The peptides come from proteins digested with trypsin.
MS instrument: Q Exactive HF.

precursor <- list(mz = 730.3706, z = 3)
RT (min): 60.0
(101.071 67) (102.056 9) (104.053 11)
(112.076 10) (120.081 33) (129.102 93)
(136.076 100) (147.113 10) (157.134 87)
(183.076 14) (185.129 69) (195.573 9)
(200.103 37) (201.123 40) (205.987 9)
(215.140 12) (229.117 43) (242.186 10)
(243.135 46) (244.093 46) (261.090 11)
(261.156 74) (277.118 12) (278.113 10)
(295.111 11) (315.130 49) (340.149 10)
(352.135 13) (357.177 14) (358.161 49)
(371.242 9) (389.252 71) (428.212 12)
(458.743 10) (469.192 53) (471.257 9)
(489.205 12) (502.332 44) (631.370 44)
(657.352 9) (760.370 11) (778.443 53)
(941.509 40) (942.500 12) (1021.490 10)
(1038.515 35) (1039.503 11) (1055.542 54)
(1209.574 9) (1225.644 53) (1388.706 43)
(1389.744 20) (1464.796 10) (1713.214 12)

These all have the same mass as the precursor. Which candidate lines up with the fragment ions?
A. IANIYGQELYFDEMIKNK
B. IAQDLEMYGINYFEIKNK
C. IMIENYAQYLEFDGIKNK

B.

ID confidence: confident
Ions assigned:
101.071  imm(Q)
102.056  imm(E)
104.053  imm(M)
120.081  imm(F)
129.102  y1-H2O
136.076  imm(Y)
147.113  y1
157.134  a2
185.129  b2
200.103  int. AQ
201.123  int. DL-CO
215.140  int. LE-CO
229.117  int. DL
242.186  int. IK
243.135  int. LE
244.093  int. QD
261.090  int. EM
261.156  y2
277.118  int. FE
278.113  int. NY
295.111  int. MY
315.130  int. AQD
340.149  int. DLE-H2O
357.177  int. QDL
358.161  int. DLE
389.252  y3
428.212  b4
471.257  y7 2+
502.332  y4
631.370  y5
760.370  y12 2+
778.443  y6
941.509  y7
1038.515  y17 2+
1055.542  y8
1225.644  y10
1388.706  y11